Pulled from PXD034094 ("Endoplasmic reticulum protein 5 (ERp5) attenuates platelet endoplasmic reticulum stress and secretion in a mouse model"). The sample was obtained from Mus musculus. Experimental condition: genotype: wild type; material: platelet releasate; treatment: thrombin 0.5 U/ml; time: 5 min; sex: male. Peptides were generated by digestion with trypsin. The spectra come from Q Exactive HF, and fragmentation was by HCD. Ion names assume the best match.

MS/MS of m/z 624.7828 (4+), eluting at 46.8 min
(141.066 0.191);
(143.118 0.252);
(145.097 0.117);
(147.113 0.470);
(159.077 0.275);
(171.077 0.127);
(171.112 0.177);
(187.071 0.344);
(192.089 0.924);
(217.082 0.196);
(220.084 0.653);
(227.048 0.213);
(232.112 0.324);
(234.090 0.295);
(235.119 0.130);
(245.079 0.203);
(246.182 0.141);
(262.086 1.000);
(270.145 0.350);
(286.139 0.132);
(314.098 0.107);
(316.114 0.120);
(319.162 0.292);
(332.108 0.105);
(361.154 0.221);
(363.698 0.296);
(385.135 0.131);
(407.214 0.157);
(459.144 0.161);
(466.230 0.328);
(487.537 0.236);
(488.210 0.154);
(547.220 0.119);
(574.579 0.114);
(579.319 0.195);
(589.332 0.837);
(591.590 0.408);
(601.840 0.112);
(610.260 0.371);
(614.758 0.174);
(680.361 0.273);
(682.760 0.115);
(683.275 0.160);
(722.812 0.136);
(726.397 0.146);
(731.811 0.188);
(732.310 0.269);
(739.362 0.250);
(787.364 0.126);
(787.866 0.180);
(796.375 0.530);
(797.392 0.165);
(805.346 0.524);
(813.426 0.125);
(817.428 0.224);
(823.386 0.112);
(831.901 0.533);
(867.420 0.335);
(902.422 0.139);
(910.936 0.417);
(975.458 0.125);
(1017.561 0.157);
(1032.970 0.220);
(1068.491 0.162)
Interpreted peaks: 147.113: y1+ +K, 319.162: y3+ +GD, 466.230: y4+ +F, 579.319: y5+ +L, 680.361: y6+ +T, 817.428: y7+ +H, 739.362: y12++, 796.375: y13++ +N, 831.901: y14++ +A, 867.420: y15++ +A, 910.936: y16++ +S, 975.458: y17++ +E, 1032.970: y18++ +D, 1068.491: y19++ +A, 262.086: b2+ +TC(+57.02), 361.154: b3+ +V, 547.220: b5+ +AD, 787.866: y13-NH3++, 823.386: y14-NH3++, 902.422: y16-NH3++, 234.090: a2+, 286.139: int VAD, 314.098: int DES-H2O, 316.114: int ADE, 332.108: int DES
Assignment: TC(+57.02)VADESAANC(+57.02)DK(+57.02)SLHTLFGDK [0.55] / TC(+57.02)VADESAANC(+57.02)DKSLH(+57.02)TLFGDK [0.10] / another sequence or form [0.35]
Neutral mass: 2495.102 Da